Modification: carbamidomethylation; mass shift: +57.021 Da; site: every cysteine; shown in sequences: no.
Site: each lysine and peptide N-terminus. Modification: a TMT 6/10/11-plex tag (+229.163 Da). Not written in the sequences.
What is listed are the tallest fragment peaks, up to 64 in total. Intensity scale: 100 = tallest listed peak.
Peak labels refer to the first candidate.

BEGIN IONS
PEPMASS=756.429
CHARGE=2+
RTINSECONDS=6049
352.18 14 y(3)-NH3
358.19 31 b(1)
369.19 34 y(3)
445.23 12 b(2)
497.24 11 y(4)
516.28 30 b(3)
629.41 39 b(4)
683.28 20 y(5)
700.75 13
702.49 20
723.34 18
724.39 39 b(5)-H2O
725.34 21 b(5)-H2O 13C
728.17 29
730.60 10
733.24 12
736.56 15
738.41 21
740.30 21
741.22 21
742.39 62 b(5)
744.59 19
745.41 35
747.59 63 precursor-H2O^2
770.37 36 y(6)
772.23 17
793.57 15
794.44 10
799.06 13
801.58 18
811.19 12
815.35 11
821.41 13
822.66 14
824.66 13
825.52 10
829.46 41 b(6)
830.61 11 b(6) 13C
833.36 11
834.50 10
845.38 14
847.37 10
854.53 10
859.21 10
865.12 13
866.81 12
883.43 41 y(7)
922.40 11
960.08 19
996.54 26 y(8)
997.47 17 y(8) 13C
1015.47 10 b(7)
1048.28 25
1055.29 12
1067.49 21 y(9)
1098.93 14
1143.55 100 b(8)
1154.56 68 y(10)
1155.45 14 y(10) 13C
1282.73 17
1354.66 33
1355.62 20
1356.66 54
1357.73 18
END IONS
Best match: QSALISWQPPR
Confidence: firm
Mods: only the fixed ones
Elemental formula: C66[13C]4H111N18[15N]O18
Cleavages seen: 8 of 10
Observed mass: 1510.843 Da

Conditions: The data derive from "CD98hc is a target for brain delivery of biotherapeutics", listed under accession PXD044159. Material from Homo sapiens was analysed. Protease for the digest: trypsin. Peptides were fragmented with CID and the spectra were recorded on Orbitrap Fusion. Fragment m/z values are accurate only to about 0.5.